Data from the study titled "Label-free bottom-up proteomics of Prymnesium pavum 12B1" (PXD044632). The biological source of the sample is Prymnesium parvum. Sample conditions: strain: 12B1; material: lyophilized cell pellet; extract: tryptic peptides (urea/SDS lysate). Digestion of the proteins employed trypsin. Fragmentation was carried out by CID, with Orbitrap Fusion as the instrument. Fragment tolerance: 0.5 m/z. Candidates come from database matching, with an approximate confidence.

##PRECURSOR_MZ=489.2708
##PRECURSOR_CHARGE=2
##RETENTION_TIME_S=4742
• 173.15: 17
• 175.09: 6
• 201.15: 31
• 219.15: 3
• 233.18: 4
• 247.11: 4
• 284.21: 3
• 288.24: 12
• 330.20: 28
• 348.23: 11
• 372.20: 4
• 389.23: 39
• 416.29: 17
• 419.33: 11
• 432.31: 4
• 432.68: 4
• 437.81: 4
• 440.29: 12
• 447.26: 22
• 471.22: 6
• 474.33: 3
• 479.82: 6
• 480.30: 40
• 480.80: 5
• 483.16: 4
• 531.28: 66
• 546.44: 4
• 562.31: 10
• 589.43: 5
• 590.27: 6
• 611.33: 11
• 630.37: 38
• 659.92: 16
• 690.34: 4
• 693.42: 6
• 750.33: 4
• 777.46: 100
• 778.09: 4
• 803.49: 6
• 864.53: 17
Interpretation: LSFVDQLR
Conf.: very strong, 99%
Error: -7.3 ppm
Explained intensity: 80%
Bonds covered: 7 of 7
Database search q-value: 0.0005
Species: Prymnesium parvum
Residues whose order the peaks leave open: none
Labelled peaks:
y1: 175.09
y2: 288.24
y3: 416.29
y4: 531.28
y5: 630.37
y6: 777.46
y6++: 389.23
y7: 864.53
y7++: 432.68
b2: 201.15
b3: 348.23
b4: 447.26
b5: 562.31
b6: 690.34
b7: 803.49
b3-H2O: 330.20
a2: 173.15
a4: 419.33
parent-H2O++: 480.30